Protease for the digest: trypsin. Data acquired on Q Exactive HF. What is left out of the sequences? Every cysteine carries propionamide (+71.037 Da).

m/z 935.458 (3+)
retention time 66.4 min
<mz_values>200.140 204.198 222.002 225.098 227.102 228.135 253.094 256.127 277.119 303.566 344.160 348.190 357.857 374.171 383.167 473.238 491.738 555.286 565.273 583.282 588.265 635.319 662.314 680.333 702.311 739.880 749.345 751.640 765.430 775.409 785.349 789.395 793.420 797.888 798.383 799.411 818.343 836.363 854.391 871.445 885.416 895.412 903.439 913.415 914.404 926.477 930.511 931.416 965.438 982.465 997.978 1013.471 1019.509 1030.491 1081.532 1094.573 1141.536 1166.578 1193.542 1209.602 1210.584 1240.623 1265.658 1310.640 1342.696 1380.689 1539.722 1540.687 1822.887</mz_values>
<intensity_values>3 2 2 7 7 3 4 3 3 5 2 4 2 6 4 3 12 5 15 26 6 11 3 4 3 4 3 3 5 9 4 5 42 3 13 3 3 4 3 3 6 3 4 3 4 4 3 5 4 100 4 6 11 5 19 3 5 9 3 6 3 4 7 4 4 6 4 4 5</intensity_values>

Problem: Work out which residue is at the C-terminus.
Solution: Lysine, written K.

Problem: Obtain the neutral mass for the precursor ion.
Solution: 2803.352 Da = 3 × (m/z − 1.00728).

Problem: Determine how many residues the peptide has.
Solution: The peptide is 25 residues long.

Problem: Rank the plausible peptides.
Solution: HSSASLPLPEFVDNTQVPSYCLNSK, probability 99%

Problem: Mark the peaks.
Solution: 348.190 (y3), 635.319 (y5), 798.383 (y6), 885.416 (y7), 982.465 (y8), 491.738 (y8^2), 1081.532 (y9), 1209.602 (y10), 1310.640 (y11), 1539.722 (y13), 225.098 (b2), 383.167 (b4), 583.282 (b6), 680.333 (b7), 793.420 (b8), 1019.509 (b10), 1166.578 (b11), 1265.658 (b12), 1380.689 (b13), 1822.887 (b17), 965.438 (y8-17), 997.978 (y17-17^2), 565.273 (b6-18), 662.314 (b7-18), 775.409 (b8-18), 789.395 (b15-18^2), 903.439 (b17-17^2), 555.286 (a6), 765.430 (a8), 200.140 (internal-QV-28), 227.102 (internal-PE), 228.135 (internal-QV), 277.119 (internal-EF), 374.171 (internal-PEF), 473.238 (internal-PEFV), 588.265 (internal-PEFVD), 702.311 (internal-PEFVDN)

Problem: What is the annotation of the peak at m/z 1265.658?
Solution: m/z 1265.658 corresponds to b12, i.e. the first 12 residues (HSSASLPLPEFV), charge 1+.

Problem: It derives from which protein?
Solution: TBC1 domain family member 24 (TBC1D24, Q29RJ2), residues 85 to 109.

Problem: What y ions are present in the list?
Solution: y3, y5, y6, y7, y8, y9, y10, y11 and y13.

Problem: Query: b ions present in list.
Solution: b2, b4, b6, b7, b8, b10, b11, b12, b13 and b17.